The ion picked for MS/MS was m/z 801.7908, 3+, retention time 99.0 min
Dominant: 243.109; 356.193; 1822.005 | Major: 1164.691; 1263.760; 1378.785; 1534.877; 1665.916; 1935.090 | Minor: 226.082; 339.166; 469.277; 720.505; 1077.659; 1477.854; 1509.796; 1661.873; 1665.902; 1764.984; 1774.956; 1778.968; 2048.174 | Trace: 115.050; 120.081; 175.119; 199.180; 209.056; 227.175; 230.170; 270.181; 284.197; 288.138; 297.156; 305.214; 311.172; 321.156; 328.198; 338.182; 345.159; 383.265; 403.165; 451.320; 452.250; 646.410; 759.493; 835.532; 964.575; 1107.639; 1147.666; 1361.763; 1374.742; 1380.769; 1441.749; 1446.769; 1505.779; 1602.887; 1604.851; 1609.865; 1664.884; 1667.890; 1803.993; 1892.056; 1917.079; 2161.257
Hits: {"NQLILGVMGVDVSLEDIK[TMTpro]R": "99%"}
Modifications: a TMTpro tag on K18
Formula: C99[13C]7H184N26[15N]2O32S
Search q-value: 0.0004
Protein: Voltage-dependent calcium channel subunit alpha-2/delta-1 (Cacna2d1, P54290)
Residues: 480-498
Taxon: Rattus norvegicus
Stretches of unproven order: N1-Q2, I17-K18
What each peak is:
* 175.119 = y1
* 199.180 = internal LI-CO
* 226.082 = b2-NH3
* 227.175 = internal LI
* 243.109 = b2
* 270.181 = internal LGV
* 284.197 = internal ILG
* 288.138 = internal GVM
* 305.214 = cleaved tag
* 328.198 = a3
* 338.182 = b3-H2O
* 339.166 = b3-NH3
* 345.159 = internal GVMG
* 356.193 = b3
* 383.265 = internal ILGV
* 403.165 = internal MGVD
* 452.250 = b4-NH3
* 469.277 = b4
* 720.505 = y3
* 835.532 = y4
* 964.575 = y5
* 1077.659 = y6
* 1147.666 = y7-NH3
* 1164.691 = y7
* 1263.760 = y8
* 1361.763 = y9-NH3
* 1378.785 = y9
* 1477.854 = y10
* 1534.877 = y11
* 1665.916 = y12
* 1764.984 = y13
* 1803.993 = y14-H2O
* 1822.005 = y14
* 1917.079 = y15-H2O
* 1935.090 = y15
* 2048.174 = y16
* 2161.257 = y17

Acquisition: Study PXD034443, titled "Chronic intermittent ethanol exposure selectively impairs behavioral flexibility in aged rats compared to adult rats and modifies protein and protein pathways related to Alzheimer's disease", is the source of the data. The sample derives from Rattus norvegicus. The sample: material: hippocampus; time: young adult (8 weeks old at start); tmt mix: ethanol gavage and water gavage rats; fraction: 6. The enzyme used for digestion was trypsin. Acquisition instrument: Q Exactive HF.